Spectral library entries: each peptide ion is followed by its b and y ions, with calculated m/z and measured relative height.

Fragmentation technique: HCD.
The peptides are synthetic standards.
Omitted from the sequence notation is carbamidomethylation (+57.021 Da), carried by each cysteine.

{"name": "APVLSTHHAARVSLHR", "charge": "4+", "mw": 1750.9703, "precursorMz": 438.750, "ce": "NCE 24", "mzs": [169.097, 175.119, 268.166, 349.537, 381.250, 395.223, 419.754, 422.227, 428.906, 455.272, 457.917, 495.611, 523.802, 528.634, 560.985, 592.331, 642.855, 686.371, 742.913, 792.448], "intensities": [16, 7, 6, 18, 1, 6, 3, 2, 5, 14, 29, 87, 19, 100, 32, 5, 4, 31, 14, 1], "ion": ["b2", "y1", "b3", "y9+++", "b4", "y10+++", "y7++", "b8++", "y11+++", "y8++", "y12+++", "y13+++", "y9++", "y14+++", "y15+++", "y10++", "y11++", "y12++", "y13++", "y14++"]}

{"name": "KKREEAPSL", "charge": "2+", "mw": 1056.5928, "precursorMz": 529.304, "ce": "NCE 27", "mzs": [132.102, 219.134, 316.187, 371.714, 387.224, 420.240, 463.756, 465.256, 671.383, 742.421, 801.410, 926.505, 929.505], "intensities": [4, 5, 67, 7, 8, 75, 93, 7, 16, 100, 10, 9, 14], "ion": ["y1", "y2", "y3", "b6++", "y4", "b7++", "b8++", "y8++", "b5", "b6", "y7", "b8", "y8"]}

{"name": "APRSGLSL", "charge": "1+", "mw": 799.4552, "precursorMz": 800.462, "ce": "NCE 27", "mzs": [325.198, 412.230, 582.336, 632.373, 669.368], "intensities": [40, 23, 15, 100, 41], "ion": ["b3", "b4", "b6", "y6", "b7"]}